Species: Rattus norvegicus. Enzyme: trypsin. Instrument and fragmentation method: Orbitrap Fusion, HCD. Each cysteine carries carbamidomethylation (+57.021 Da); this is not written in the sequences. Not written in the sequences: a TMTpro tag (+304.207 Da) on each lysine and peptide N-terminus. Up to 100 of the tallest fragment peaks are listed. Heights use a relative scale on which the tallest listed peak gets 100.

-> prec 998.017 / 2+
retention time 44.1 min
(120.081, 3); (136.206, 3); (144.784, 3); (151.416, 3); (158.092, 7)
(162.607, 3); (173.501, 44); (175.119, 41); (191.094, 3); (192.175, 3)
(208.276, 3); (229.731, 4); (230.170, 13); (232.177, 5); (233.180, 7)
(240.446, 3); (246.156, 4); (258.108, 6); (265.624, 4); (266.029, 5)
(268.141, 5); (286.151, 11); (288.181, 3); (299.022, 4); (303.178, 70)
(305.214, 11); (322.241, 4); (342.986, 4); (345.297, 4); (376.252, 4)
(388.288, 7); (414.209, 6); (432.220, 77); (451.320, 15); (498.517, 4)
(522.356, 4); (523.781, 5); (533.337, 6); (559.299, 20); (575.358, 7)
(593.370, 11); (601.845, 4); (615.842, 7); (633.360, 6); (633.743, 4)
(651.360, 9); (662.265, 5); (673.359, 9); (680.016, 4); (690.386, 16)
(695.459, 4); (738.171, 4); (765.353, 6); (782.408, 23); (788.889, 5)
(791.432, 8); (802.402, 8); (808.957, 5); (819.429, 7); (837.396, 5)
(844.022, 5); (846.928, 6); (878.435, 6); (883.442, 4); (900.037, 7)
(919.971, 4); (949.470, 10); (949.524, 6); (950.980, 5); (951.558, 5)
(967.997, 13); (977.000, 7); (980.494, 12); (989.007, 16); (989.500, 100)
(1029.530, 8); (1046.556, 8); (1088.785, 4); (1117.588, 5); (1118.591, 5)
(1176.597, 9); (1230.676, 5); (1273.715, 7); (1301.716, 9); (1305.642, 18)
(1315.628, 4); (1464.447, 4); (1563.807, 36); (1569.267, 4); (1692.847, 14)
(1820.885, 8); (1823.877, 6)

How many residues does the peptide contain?
Residue count: 14.

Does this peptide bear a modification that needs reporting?
No, nothing to report.

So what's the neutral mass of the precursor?
It comes to 1994.019 Da, via (m/z − 1.00728) × 2.

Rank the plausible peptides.
NRDEVQALAFDEQR
Reliability: near certain, 99%
Alternative assignments: n/a

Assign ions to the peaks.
[(175.119, "y1"), (303.178, "y2"), (432.220, "y3"), (765.353, "y6"), (878.435, "y7"), (949.470, "y8"), (1176.597, "y10"), (1305.642, "y11"), (788.889, "y13^2+"), (575.358, "b2"), (690.386, "b3"), (819.429, "b4"), (1046.556, "b6"), (1117.588, "b7"), (559.299, "b7^2+"), (1230.676, "b8"), (615.842, "b8^2+"), (1301.716, "b9"), (651.360, "b9^2+"), (1563.807, "b11"), (782.408, "b11^2+"), (1692.847, "b12"), (846.928, "b12^2+"), (158.092, "y1-17"), (286.151, "y2-17"), (414.209, "y3-18"), (673.359, "b3-17"), (802.402, "b4-17"), (1029.530, "b6-17"), (791.432, "a4"), (1273.715, "a9"), (989.007, "precursor-18^2+"), (989.500, "precursor-17^2+"), (258.108, "internal EQ"), (120.081, "immonium F"), (305.214, "tag ion"), (1118.591, "b7 M+1")]